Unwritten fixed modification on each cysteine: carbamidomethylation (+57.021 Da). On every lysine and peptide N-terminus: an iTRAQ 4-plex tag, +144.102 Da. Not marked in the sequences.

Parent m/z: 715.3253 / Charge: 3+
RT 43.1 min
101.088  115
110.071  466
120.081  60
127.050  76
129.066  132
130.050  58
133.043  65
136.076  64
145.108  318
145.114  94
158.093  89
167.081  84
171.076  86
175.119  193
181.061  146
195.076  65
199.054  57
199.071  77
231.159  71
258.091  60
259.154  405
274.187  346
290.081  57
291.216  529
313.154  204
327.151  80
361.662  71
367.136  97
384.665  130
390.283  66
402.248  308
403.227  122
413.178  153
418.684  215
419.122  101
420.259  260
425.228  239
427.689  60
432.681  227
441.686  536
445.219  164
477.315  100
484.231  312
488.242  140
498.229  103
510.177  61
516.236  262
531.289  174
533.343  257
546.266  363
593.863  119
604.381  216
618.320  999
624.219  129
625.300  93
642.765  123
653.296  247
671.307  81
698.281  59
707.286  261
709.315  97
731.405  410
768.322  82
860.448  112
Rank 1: NPCHN[+0.9840]GGLCEEISQEVR, probability 99%
Modified residues: deamidation on N5
Monoisotopic mass: 2142.9544 Da
Precursor error: -0.2 ppm
Explained intensity: 59%
Cleavages seen: 14 of 16
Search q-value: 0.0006
Protein match: Lactadherin (MFGE8, Q08431)
Location: 30-46
Order taken from the database: P2-C3, C9-E10
Peak annotations:
110.07: imm H
133.04: imm C(cam)
145.11: intact tag
158.09: y1-NH3+
175.12: y1+
231.16: a1+
258.09: internal PC
259.15: b1+
274.19: y2+
290.08: internal CE
327.15: b4++
367.14: internal HN[+0.9840]GG
384.67: b5++
403.23: y3+
413.18: b6++
419.12: internal CEE
432.68: b7-H2O++
441.69: b7++
488.24: a3+
498.23: b8++
510.18: internal PCHN[+0.9840]
516.24: b3+
531.29: y4+
618.32: y5+
624.22: internal PCHN[+0.9840]GG
625.30: a4+
642.77: b10++
653.30: b4+
698.28: b11-H2O++
707.29: b11++
731.41: y6+
768.32: b5+
860.45: y7+

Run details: Species sampled: Homo sapiens. The sample: material: brain vessel tissue; groups in itraq mix: control and three intracranial aneurysm subgroups (pooled). Digest: trypsin. The mass spectrometer used was LTQ Orbitrap, with HCD as the fragmentation method.